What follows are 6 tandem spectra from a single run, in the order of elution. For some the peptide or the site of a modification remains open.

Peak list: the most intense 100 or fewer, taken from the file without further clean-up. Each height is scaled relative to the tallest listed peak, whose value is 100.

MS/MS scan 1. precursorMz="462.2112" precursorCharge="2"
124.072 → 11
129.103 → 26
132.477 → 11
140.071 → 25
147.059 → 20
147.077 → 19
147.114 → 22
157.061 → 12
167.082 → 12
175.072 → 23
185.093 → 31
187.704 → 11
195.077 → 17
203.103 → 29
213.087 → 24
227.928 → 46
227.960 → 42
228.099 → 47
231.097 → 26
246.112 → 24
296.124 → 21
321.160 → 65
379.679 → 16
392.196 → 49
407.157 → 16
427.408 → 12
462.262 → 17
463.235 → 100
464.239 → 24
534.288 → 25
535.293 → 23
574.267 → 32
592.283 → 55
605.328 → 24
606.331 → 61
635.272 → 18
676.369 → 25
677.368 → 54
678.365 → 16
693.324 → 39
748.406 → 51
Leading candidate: ETTEAAC[+71.0371]K (confidence 0.70)
Matched peaks:
- y1-18, 129.10
- y1, 147.11
- a2, 203.10
- b2-18, 213.09
- b2, 231.10
- y2, 321.16
- y3, 392.20
- y5-18, 574.27
- y5, 592.28
- y6, 693.32

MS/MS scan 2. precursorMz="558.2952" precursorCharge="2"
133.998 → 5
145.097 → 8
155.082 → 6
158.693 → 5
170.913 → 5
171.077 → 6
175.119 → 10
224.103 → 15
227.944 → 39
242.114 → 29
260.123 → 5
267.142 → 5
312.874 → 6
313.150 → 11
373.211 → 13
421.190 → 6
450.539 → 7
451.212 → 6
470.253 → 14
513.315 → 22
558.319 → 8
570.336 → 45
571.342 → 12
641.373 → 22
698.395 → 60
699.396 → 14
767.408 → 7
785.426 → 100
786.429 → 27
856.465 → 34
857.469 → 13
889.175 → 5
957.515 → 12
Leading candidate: ASTASGAGPQLR (confidence 0.99)
Modifications: none
Precursor mass error: +2.5 ppm
Share of listed intensity explained: 75%
Termini: one end was not made by the enzyme
Order not shown by the fragments: A1-S2, P9-L11
Matched peaks:
- int. GP, 155.08
- y1, 175.12
- b3-18, 242.11
- b3, 260.12
- b4-18, 313.15
- y10-18(2+), 470.25
- y4, 513.32
- y5, 570.34
- y5 13C, 571.34
- y6, 641.37
- y7, 698.40
- y7 13C, 699.40
- y8, 785.43
- y8 13C, 786.43
- y9, 856.47
- y9 13C, 857.47
- y10, 957.52

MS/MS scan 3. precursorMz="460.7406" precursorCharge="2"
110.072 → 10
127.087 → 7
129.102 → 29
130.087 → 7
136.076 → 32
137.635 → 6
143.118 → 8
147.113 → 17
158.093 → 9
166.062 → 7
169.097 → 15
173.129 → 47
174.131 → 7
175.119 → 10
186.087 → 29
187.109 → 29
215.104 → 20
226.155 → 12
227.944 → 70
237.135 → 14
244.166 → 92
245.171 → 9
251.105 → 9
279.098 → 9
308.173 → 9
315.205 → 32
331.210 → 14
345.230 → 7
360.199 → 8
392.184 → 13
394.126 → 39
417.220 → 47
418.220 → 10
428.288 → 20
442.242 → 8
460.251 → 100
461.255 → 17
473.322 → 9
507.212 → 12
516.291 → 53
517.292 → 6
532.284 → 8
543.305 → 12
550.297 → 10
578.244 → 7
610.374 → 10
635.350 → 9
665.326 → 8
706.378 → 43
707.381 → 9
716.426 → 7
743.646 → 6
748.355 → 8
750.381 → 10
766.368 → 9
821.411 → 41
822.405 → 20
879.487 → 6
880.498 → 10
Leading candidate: VDYDIAPK (confidence 0.99)
Modifications: none
Precursor mass error: +1.7 ppm
Share of listed intensity explained: 41%
Termini: one end was not made by the enzyme
Order not shown by the fragments: none
Matched peaks:
- y1-18, 129.10
- y1-17, 130.09
- Y immonium, 136.08
- y1, 147.11
- a2, 187.11
- b2, 215.10
- y2-18, 226.16
- y2, 244.17
- y2 13C, 245.17
- y3, 315.21
- int. YDI, 392.18
- int. DYD, 394.13
- y4, 428.29
- int. DYDI, 507.21
- y5, 543.31
- y6, 706.38
- y6 13C, 707.38
- y7, 821.41

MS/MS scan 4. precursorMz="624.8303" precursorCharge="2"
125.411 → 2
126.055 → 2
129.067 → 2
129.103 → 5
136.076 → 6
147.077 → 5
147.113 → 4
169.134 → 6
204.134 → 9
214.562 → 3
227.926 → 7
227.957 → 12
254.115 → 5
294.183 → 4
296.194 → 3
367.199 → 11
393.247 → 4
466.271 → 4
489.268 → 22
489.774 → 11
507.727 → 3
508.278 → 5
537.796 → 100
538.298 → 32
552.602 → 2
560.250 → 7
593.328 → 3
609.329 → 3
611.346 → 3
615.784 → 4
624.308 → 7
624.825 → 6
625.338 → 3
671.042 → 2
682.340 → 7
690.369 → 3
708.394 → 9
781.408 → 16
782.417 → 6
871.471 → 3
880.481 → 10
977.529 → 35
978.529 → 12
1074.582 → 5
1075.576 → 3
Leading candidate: SSPPVVDTVYGK (confidence 0.99)
Modifications: none
Precursor mass error: +5.0 ppm
Share of listed intensity explained: 79%
Termini: one end was not made by the enzyme
Order not shown by the fragments: V6-D7
Matched peaks:
- y1-18, 129.10
- Y immonium, 136.08
- a2, 147.08
- y1, 147.11
- y2, 204.13
- b3-18, 254.12
- int. PPV, 294.18
- y3, 367.20
- int. PPVV, 393.25
- y4, 466.27
- y9(2+), 489.27
- y9(2+) 13C, 489.77
- int. PPVVD, 508.28
- y10(2+), 537.80
- y10(2+) 13C, 538.30
- p(2+), 624.83
- b7, 682.34
- y7, 781.41
- y7 13C, 782.42
- y8, 880.48
- y9, 977.53
- y9 13C, 978.53
- y10, 1074.58
- y10 13C, 1075.58

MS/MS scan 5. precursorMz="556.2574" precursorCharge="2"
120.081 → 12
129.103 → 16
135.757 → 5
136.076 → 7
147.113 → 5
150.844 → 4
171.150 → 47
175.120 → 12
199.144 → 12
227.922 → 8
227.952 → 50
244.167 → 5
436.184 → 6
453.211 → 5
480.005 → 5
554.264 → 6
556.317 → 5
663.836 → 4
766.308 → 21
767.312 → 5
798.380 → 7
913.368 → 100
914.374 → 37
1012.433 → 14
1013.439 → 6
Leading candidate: VVFDD[-18.0106]TYDR (confidence 0.40); alternatively VVFD[-18.0106]DTYDR (confidence 0.40); alternatively VVFDDT[-18.0106]YDR (confidence 0.10)
Matched peaks (first sequence):
- F immonium, 120.08
- Y immonium, 136.08
- a2, 171.15
- y1, 175.12
- b2, 199.14
- y3-17, 436.18
- y3, 453.21
- y4, 554.26
- y6, 766.31
- y6 13C, 767.31
- y7, 913.37
- y7 13C, 914.37
- y8, 1012.43
- y8 13C, 1013.44

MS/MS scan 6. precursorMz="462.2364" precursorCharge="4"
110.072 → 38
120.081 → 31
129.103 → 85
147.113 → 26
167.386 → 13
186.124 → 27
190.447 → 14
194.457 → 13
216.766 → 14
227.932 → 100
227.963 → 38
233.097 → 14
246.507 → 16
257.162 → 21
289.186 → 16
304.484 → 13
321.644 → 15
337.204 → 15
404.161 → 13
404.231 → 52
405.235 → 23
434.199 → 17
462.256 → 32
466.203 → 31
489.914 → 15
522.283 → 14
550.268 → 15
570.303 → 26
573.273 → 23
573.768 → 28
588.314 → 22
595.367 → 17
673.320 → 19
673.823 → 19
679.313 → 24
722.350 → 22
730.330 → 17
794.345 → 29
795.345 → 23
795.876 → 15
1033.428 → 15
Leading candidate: AGKFPSLLTHN[+0.9840]ENM[+15.9949]AAK (confidence 0.95)
Modifications: deamidation on N11 and oxidation on M14
Precursor mass error: +4.0 ppm
Share of listed intensity explained: 55%
Order not shown by the fragments: A1-K3, L8-T9, N13-M14
Matched peaks:
- H immonium, 110.07
- b3-18(2+), 120.08
- y1-18, 129.10
- y1, 147.11
- int. GK, 186.12
- b3, 257.16
- y3, 289.19
- int. NM[+15.9949]AA, 404.16
- b4, 404.23
- b4 13C, 405.24
- y8(2+), 466.20
- y5, 550.27
- b6-18, 570.30
- y10(2+), 573.27
- b6, 588.31
- y12(2+), 673.32
- y12(2+) 13C, 673.82
- y6, 679.31
- y7, 794.35
- y7 13C, 795.35

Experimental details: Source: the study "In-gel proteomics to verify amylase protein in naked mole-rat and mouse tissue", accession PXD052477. The study covers Mus musculus and Heterocephalus glaber. Sample details: extract: in-gel tryptic digest. Enzyme: trypsin. Spectra were recorded on Orbitrap Exploris 480 using HCD fragmentation.